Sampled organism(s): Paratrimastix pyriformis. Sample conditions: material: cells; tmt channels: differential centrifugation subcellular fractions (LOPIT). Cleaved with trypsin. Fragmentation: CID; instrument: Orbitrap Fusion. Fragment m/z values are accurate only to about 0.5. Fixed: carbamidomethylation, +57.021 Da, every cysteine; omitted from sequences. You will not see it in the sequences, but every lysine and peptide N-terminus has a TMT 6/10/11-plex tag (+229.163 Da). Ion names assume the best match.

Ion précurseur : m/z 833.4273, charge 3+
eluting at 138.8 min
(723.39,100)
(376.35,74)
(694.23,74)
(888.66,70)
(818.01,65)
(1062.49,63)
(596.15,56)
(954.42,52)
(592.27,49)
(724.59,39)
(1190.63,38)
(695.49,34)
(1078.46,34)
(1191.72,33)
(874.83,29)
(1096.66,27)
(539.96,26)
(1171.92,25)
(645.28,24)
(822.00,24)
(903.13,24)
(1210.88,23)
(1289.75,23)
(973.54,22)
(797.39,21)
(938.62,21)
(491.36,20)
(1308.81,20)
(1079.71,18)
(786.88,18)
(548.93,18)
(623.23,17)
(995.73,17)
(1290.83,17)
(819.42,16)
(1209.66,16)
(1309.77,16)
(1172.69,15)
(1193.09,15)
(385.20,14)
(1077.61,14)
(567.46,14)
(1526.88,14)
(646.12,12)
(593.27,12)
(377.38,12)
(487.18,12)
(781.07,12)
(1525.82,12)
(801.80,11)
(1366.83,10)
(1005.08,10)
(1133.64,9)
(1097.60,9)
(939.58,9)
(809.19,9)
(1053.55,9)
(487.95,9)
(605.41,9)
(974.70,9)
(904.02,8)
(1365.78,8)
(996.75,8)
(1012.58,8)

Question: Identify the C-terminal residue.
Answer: K, that is, lysine.

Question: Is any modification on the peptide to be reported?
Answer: No reportable modification.

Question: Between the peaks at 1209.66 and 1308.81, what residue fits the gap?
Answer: The step is 99.15; valine (V) has residue mass 99.07 and matches it.

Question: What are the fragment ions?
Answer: 376.35 [y1+], 377.38 [y1+ isotope], 491.36 [y2+], 567.46 [y7++], 592.27 [y3+], 593.27 [y3+ isotope], 596.15 [y8++ or b9-H2O++], 605.41 [b9++ or b3-H2O+], 623.23 [b3+], 645.28 [y9++], 694.23 [b4+], 723.39 [y4+], 724.59 [y4+ isotope], 781.07 [y12++], 819.42 [y5-NH3+], 888.66 [b14++], 903.13 [y14++], 938.62 [y15++ or b6+], 954.42 [b15++], 973.54 [y6+], 974.70 [y6+ isotope], 995.73 [b16-H2O++ or b7+], 1062.49 [b17++], 1077.61 [y17++], 1078.46 [b8-H2O+], 1096.66 [b8+], 1097.60 [b8+ isotope], 1133.64 [y7+], 1190.63 [y8+], 1191.72 [y8+ isotope], 1209.66 [b9+], 1289.75 [y9+], 1290.83 [y9+ isotope], 1308.81 [b10+], 1309.77 [b10+ isotope], 1365.78 [b11+], 1525.82 [b12+], 1526.88 [b12+ isotope]

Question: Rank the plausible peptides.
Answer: DMFAPFGTIVGCHLMTDK
Estimated confidence: confident, 99%
Alternatives: n/a